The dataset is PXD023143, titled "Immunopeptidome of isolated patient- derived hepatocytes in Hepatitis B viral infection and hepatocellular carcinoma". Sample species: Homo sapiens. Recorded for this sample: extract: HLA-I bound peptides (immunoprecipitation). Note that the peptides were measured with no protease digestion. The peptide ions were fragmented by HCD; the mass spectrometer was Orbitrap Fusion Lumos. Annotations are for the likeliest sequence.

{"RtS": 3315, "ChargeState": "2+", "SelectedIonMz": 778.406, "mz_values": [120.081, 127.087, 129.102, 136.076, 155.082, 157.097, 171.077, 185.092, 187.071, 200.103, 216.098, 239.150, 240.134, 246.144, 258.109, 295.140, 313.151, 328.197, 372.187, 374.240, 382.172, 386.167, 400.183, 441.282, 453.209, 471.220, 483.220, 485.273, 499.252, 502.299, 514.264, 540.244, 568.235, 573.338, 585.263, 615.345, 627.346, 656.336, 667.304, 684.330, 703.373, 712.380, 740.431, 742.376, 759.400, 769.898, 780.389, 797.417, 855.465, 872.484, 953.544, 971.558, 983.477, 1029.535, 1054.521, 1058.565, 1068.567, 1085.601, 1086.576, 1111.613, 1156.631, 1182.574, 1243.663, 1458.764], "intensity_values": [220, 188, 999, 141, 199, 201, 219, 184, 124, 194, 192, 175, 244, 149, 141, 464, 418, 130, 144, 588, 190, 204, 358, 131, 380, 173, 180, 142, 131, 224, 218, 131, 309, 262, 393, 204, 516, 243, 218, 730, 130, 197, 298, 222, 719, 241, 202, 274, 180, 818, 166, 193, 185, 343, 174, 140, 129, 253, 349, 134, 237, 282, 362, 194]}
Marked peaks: 246.144 y(2); 374.240 y(3); 502.299 y(4); 573.338 y(5); 759.400 y(7); 872.484 y(8); 971.558 y(9); 1085.601 y(10); 1156.631 y(11); 1243.663 y(12); 1458.764 y(14); 185.092 b(2); 313.151 b(3); 400.183 b(4); 471.220 b(5); 585.263 b(6); 684.330 b(7); 797.417 b(8); 983.477 b(10); 1054.521 b(11); 1182.574 b(12); 712.380 b(14)++; 485.273 y(4)-NH3; 742.376 y(7)-NH3; 855.465 y(8)-NH3; 953.544 y(9)-H2O; 1068.567 y(10)-NH3; 295.140 b(3)-H2O; 382.172 b(4)-H2O; 453.209 b(5)-H2O; 568.235 b(6)-NH3; 667.304 b(7)-NH3; 780.389 b(8)-NH3; 703.373 b(14)-H2O++; 157.097 a(2); 372.187 a(4); 656.336 a(7); 769.898 prec-NH3++; 187.071 internal-GE; 200.103 internal-AQ; 216.098 internal-SQ; 258.109 internal-GEA; 328.197 internal-AQK; 386.167 internal-GEAQ; 441.282 internal-AQKL
Peptide matches:
  PSQSANVLGEAQKLN (very strong)
Modifications: none
Calculated mass: 1554.8002 Da
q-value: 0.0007
Protein: Immunoglobulin G-binding protein A (spa, P38507)
Residues: 72-86
Taxon: Staphylococcus aureus
Measured neutral mass: 1554.797 Da